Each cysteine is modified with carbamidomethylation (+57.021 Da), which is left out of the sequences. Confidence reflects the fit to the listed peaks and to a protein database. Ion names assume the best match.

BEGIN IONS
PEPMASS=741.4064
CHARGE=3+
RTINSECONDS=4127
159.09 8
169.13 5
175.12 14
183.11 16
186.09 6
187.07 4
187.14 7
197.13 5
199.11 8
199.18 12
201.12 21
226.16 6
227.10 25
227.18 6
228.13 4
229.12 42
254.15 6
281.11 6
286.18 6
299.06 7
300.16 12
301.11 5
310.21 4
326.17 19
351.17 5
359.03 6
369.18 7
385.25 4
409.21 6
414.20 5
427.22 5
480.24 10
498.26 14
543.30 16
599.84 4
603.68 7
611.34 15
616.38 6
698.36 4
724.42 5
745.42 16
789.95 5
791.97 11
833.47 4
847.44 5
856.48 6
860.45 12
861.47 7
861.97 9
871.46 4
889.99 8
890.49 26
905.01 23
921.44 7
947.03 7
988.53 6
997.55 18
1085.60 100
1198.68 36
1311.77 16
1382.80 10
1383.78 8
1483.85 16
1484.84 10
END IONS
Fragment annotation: y1 = 175.12 | internal AN = 186.09 | internal DA = 187.07 | internal PE-CO = 199.11 | internal IL-CO = 199.18 | a2 = 201.12 | internal PK = 226.16 | internal PE = 227.10 | internal IL = 227.18 | b2 = 229.12 | internal TAI = 286.18 | b3 = 300.16 | internal DAN = 301.11 | internal PEV = 326.17 | internal VTAI = 385.25 | b4 = 414.20 | internal PEVT = 427.22 | internal PEVTA = 498.26 | y10++ = 543.30 | y11++ = 599.84 | internal PEVTAI = 611.34 | y6 = 616.38 | y7 = 745.42 | y15++ = 791.97 | y16++ = 856.48 | y8 = 860.45 | y17++ = 905.01 | y9 = 988.53 | y19++ = 997.55 | y10 = 1085.60 | y11 = 1198.68 | y12 = 1311.77 | y13 = 1382.80 | y14 = 1483.85
Peptide: LDANPEVTAILPKDEAVTGLR (99%)
Mods: none | Elemental formula: C97H164N26O33 | Monoisotopic mass: 2221.1954 Da | Intensity explained: 71% | Bonds covered: 15 of 20 | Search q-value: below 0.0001 | Organism: Dreissena polymorpha

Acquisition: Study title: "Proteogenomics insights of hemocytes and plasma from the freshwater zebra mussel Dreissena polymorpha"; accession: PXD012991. Sample: Dreissena polymorpha. Enzymatic digestion was performed using trypsin. Acquisition was done on Q Exactive.